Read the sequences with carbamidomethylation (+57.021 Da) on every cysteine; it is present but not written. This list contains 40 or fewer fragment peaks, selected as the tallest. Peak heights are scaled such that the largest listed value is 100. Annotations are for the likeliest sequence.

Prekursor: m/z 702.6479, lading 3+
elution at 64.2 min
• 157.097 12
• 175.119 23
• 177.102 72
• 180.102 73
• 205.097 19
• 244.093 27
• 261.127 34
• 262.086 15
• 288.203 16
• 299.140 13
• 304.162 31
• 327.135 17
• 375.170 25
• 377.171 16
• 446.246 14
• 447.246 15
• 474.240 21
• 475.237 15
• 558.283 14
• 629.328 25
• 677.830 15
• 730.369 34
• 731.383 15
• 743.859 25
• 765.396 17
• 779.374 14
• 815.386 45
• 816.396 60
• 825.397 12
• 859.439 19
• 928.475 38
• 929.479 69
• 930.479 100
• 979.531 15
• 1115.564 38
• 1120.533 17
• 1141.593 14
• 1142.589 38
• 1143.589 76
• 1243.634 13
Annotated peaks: 175.12 is y1, 177.10 is a2, 205.10 is b2, 288.20 is y2, 558.28 is y10++, 677.83 is y12-NH3++, 743.86 is y13++, 779.37 is y14++, 859.44 is y7, 930.48 is y8, 1115.56 is y10, 1243.63 is y11
Match: GFDDNADQQGQASAHFELR
Chance of being right: 99%
Also possible: none
Molecular formula: C88H128N28O33
Precursor mass error: +1.0 ppm
Intensity explained: 31%
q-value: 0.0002
Source protein: RRM domain-containing protein (RvY_17813-1, A0A1D1W5I0)
Residues: 389-407
Protein's organism: Ramazzottius varieornatus
Neutral mass: 2104.922 Da
Stretches of unproven order: G1-F2, D3-N5, D7-Q8, G10-Q11, S13-E17
Further peaks fit a co-eluting peptide: IM(ox)NVIGEPIDER (2+, m/z 701.36): 261.13 is b2, 304.16 is y2, 375.17 is b3, 474.24 is b4, 629.33 is y5, 815.39 is y7, 928.48 is y8, 1141.59 is y10

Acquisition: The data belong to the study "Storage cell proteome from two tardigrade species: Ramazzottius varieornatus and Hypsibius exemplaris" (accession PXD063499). Organisms in this study: Ramazzottius varieornatus and Hypsibius exemplaris. Proteolysis: trypsin. Spectra were acquired by HCD fragmentation; the instrument was Orbitrap Exploris 480.